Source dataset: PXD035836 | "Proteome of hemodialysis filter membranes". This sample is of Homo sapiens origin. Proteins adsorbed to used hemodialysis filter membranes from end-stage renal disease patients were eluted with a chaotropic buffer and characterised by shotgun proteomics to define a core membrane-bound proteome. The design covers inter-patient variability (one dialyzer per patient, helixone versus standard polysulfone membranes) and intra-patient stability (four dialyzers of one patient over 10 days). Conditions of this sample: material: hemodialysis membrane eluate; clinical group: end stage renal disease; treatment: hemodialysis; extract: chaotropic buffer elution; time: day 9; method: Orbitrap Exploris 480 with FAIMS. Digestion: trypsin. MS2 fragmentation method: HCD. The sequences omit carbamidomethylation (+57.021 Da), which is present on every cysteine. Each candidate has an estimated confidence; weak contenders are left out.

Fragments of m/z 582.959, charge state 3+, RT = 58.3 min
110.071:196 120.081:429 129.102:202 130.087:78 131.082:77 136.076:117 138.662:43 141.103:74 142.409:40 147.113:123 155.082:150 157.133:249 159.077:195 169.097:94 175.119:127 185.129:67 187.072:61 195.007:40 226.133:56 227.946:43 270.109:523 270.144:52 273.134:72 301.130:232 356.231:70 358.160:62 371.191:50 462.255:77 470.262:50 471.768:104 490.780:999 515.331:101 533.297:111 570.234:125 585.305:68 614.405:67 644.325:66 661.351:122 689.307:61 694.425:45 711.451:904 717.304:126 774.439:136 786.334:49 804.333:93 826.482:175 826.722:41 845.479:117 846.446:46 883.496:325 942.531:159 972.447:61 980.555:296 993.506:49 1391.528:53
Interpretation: HYPGDFSPALQASLDK selected as M+1 (prob. 0.99)
Modifications: none
Share of listed intensity explained: 41%
Cleavages seen: 10 of 15
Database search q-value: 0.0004
From protein: Hemoglobin subunit theta-1 (HBQ1, P09105)
Position in protein: 113-128
Protein's organism: Homo sapiens
Observed mass: 1745.855 Da (M+1 peak)
Order not shown by the fragments: H1-Y2, P3-D5, S13-D15
Assigned peaks: [(270.109, "int PGD"), (120.081, "immonium F"), (301.130, "b2"), (129.102, "y1-H2O"), (110.071, "immonium H"), (942.531, "y9"), (774.439, "y7"), (717.304, "b6"), (570.234, "b5"), (147.113, "y1"), (661.351, "y6"), (136.076, "immonium Y"), (845.479, "y8"), (533.297, "y5"), (471.768, "y9++"), (804.333, "b7"), (130.087, "y1-NH3"), (462.255, "y4"), (273.134, "a2"), (644.325, "y6-NH3"), (689.307, "a6"), (786.334, "b7-H2O")]